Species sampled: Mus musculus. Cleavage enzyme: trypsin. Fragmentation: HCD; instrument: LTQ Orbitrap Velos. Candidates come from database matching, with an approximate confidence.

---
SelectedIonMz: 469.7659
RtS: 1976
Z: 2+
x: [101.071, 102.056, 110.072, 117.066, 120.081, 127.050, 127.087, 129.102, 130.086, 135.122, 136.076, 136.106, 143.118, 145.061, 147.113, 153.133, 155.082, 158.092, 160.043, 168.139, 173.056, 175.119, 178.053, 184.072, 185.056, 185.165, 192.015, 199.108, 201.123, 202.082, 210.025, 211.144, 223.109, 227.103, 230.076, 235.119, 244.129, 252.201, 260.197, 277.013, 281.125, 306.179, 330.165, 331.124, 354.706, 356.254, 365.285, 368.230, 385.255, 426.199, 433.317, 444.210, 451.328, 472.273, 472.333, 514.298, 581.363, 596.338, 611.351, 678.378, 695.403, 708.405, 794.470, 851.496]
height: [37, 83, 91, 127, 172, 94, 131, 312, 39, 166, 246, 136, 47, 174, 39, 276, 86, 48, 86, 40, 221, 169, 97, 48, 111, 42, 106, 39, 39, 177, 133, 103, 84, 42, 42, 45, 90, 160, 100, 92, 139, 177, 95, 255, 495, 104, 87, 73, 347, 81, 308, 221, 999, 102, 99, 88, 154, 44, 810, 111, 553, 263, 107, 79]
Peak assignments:
695.403  y6
153.133  y1
331.124  NSE internal
444.210  NSEL internal
145.061  b2
135.122  y1-H2O
252.201  y2
581.363  y5
136.106  y1-NH3
117.066  a2
678.378  y6-NH3
794.470  y7
330.165  SEL internal
127.050  b2-H2O
244.129  b3
365.285  y3
102.056  immonium E
851.496  y8
Proposed peptides:
1. SGVNSELVK[Label:13C(6)] [confident]
Chemical formula: C33[13C]6H69N11O15 | Calculated mass: 937.5176 Da | Matched intensity: 29% | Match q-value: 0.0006 | Protein match: Protein DEK (Dek, Q7TNV0) | Residues: 173-181 | Taxon: Mus musculus | Precursor neutral mass: 937.517 Da